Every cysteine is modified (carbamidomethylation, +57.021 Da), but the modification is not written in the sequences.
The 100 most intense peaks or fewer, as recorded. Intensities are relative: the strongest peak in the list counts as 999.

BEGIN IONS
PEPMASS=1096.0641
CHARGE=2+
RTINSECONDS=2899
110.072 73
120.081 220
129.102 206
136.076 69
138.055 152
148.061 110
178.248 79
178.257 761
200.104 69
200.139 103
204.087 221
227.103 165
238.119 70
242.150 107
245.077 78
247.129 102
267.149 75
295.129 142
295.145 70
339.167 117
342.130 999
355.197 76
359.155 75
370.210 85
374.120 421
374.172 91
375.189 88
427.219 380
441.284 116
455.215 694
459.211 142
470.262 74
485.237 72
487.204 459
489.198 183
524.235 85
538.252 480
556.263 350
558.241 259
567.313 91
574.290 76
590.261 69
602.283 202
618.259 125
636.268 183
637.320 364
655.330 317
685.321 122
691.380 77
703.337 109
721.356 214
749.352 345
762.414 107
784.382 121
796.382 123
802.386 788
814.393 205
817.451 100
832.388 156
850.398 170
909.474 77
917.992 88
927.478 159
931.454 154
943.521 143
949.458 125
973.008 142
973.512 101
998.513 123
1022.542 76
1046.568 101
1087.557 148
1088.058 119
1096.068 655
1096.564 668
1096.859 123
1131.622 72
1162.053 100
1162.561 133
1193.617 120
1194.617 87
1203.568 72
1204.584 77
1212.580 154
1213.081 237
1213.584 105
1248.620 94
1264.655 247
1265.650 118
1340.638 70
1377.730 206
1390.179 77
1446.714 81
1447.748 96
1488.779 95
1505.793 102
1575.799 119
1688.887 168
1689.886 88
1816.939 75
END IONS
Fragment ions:
- 136.076: imm. Y
- 148.061: y1
- 247.129: y2
- 370.210: internal QLQ
- 374.120: b3
- 375.189: y3
- 441.284: internal LAKQ
- 459.211: a4
- 485.237: y4-H2O
- 487.204: b4
- 558.241: b5
- 796.382: b7-H2O
- 814.393: b7
- 817.451: y14++
- 909.474: b8-H2O
- 927.478: b8
- 943.521: y8
- 973.008: b17++
- 973.512: b17++ isotope
- 998.513: b9
- 1022.542: b18++
- 1087.557: parent-NH3++
- 1088.058: parent-NH3++ isotope
- 1096.068: parent++
- 1096.564: parent++ isotope
- 1193.617: y10
- 1194.617: y10 isotope
- 1248.620: b11
- 1264.655: y11
- 1265.650: y11 isotope
- 1377.730: y12
- 1447.748: b13
- 1488.779: y13-NH3
- 1505.793: y13
- 1575.799: b14
- 1688.887: b15
- 1689.886: b15 isotope
- 1816.939: b16
Possible peptides:
* (+42.01)-SEDLAKQLASYKAQLQQVE | 0.99
Formula: C95H155N25O34
Share of listed intensity explained: 35%
Backbone bonds with an ion: 14 of 18
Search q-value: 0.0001
Taxon: Homo sapiens
Order not shown by the fragments: S1-D3, S10-Y11, K12-A13

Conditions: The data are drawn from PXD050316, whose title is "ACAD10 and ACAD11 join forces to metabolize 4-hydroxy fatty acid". The sample comes from Homo sapiens. Conditions of this sample: material: cell lysate affinity pull-down; extract: anti-HA pull-down. Digestion protease: Glu-C. The measurements used Orbitrap Fusion Lumos as the mass spectrometer and HCD for fragmentation.